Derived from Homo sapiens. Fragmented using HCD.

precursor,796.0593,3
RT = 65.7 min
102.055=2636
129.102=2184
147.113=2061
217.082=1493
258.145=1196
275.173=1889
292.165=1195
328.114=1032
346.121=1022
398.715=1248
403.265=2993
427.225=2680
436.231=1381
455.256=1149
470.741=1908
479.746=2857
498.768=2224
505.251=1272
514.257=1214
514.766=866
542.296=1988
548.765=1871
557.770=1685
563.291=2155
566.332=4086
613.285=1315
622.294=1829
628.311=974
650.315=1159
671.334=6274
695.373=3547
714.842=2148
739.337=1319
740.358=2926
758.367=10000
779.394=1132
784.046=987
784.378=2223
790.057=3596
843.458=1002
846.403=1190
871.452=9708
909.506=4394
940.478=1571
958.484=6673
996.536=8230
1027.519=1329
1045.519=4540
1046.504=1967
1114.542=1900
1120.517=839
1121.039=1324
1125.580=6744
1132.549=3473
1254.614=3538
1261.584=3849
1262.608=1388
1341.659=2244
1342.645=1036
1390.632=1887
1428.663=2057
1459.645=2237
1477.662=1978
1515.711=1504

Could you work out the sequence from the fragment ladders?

The precursor's neutral mass is 2385.156 Da, given m/z 796.0593 and charge 3+.

y-ion ladder, read starting at the C-terminus, from H2O plus a proton (19.018):
y1 147.113: +128.095 = K
y2 275.173: +128.060 = Q
y3 403.265: +128.092 = K
y4 566.332: +163.067 = Y
y5 695.373: +129.041 = E
y7 909.506: +214.133 = possibly L/I + T
y8 996.536: +87.030 = S
y9 1125.580: +129.044 = E
y10 1254.614: +129.034 = E
y11 1341.659: +87.045 = S
y13 1515.711: +174.052 = tentatively S + S
Last y ion to whole peptide (MH+): 870.45 = a gap of unknown composition

Starting from a proton (1.007), the b series reads from the N-terminus:
b ion 542.296: +541.289 = a gap of unknown composition
b ion 671.334: +129.038 = E
b ion 758.367: +87.033 = S
b ion 871.452: +113.085 = L/I
b ion 958.484: +87.032 = S
b ion 1045.519: +87.035 = S
b ion 1132.549: +87.030 = S
b ion 1261.584: +129.035 = E
b ion 1390.632: +129.048 = E
b ion 1477.662: +87.030 = S

The steps fix [541.289 Da]ESLSSSEES[214.133 Da]EYKQK, where a mass stands for residues that they leave open. Each L may be isoleucine.

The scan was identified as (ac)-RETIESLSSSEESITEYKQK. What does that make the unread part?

Gap 541.289 -> (ac)-RETI (541.286)
Gap 214.133 -> IT (214.132)
The peptide's calculated mass is 2385.155 Da.

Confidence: 0.99
Annotated peaks: 147.113 [y1] | 275.173 [y2] | 403.265 [y3] | 566.332 [y4] | 695.373 [y5] | 398.715 [y6^2] | 909.506 [y7] | 455.256 [y7^2] | 996.536 [y8] | 498.768 [y8^2] | 1125.580 [y9] | 563.291 [y9^2] | 1254.614 [y10] | 1341.659 [y11] | 1428.663 [y12] | 714.842 [y12^2] | 1515.711 [y13] | 542.296 [b4] | 671.334 [b5] | 758.367 [b6] | 871.452 [b7] | 436.231 [b7^2] | 958.484 [b8] | 479.746 [b8^2] | 1045.519 [b9] | 1132.549 [b10] | 1261.584 [b11] | 1390.632 [b12] | 1477.662 [b13] | 739.337 [b13^2] | 846.403 [b15^2] | 1120.517 [b19^2] | 129.102 [y1-18] | 258.145 [y2-17] | 779.394 [y6-17] | 740.358 [b6-18] | 427.225 [b7-18^2] | 940.478 [b8-18] | 470.741 [b8-18^2] | 1027.519 [b9-18] | 514.257 [b9-18^2] | 1114.542 [b10-18] | 557.770 [b10-18^2] | 622.294 [b11-18^2] | 1459.645 [b13-18] | 843.458 [a7] | 790.057 [parent-18^3] | 217.082 [internal ES] | 292.165 [internal YK] | 328.114 [internal SEE-18] | 346.121 [internal SEE] | 102.055 [imm(E)]